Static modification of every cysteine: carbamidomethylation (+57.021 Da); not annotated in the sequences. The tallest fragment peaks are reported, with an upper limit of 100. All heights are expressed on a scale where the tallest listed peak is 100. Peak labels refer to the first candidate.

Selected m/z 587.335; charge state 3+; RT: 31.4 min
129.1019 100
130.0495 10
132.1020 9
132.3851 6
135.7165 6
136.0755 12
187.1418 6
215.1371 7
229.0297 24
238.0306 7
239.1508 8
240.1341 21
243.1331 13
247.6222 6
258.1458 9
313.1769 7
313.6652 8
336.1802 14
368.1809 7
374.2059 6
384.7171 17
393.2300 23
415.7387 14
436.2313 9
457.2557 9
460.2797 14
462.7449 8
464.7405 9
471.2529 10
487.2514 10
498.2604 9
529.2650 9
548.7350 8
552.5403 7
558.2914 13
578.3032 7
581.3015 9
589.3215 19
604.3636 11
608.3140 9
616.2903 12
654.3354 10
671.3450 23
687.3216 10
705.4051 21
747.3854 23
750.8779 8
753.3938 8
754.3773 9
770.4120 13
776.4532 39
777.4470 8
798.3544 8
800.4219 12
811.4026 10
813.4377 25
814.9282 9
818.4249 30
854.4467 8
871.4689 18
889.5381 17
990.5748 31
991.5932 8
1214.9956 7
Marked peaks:
129.1019 y1-H2O
776.4532 y7
990.5748 y9
671.3450 b6
240.1341 b2-NH3
705.4051 y6
871.4689 b8
889.5381 y8
336.1802 b6^2+
770.4120 b7
604.3636 y5
436.2313 b8^2+
258.1458 y2-H2O
854.4467 b8-NH3
239.1508 b2-H2O
753.3938 b7-NH3
Likeliest peptide: KQAQNTVTLATSIKEK
Confidence: fairly confident
Not ruled out: n/a
Molecular formula: C75H134N22O26
Explained intensity: 40%
Bond coverage: 6 of 15
Observed mass: 1758.983 Da

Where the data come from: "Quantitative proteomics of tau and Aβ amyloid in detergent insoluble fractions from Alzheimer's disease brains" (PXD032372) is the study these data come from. Organism(s): Homo sapiens. Sample conditions: material: frontal cortex; clinical group: Alzheimer's disease. Peptides were generated by digestion with Lys-N. Acquisition: HCD on Orbitrap Eclipse.